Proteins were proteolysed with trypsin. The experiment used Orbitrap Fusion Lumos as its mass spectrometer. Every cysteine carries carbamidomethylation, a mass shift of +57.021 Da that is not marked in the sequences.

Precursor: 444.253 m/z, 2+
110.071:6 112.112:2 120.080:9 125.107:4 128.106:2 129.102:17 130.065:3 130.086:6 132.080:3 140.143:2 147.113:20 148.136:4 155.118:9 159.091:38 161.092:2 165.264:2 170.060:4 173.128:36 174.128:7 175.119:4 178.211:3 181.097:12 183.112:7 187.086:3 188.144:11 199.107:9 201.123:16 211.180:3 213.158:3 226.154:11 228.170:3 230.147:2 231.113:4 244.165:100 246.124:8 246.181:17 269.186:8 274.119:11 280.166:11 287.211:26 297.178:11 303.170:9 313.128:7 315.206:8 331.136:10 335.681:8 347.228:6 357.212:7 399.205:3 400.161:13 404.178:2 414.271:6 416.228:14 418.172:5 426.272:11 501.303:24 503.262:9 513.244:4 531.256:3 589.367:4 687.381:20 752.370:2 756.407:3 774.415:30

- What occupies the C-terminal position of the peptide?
  K, lysine.

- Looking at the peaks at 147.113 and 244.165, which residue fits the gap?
  The residue matching the gap of 97.052 is proline (P), residue mass 97.053.

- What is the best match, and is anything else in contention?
  LSWSGIPK
Probability: 85%
Runners-up: LSWSVAPK, probability 5%

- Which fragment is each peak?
  y1-H2O (129.102); y1-NH3 (130.086); y1 (147.113); immonium W (159.091); a2 (173.128); b2-H2O (183.112); b2 (201.123); y2-H2O (226.154); y2 (244.165); int. SW-CO (246.124); int. SW (274.119); y6-NH3(2+) (335.681); y4 (414.271); int. SWSG (418.172); y5 (501.303); a5 (503.262); b5-H2O (513.244); b5 (531.256); y6 (687.381); y7-H2O (756.407); y7 (774.415)

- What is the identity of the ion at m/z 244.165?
  It is y2 at m/z 244.165: the last 2 residues (PK), charge 1+.

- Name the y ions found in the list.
  y1, y2, y4, y5, y6 and y7.

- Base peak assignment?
  The peak at m/z 244.165 is assigned to y2, which represents the last 2 residues (PK), charge 1+.

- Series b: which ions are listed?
  b2 and b5.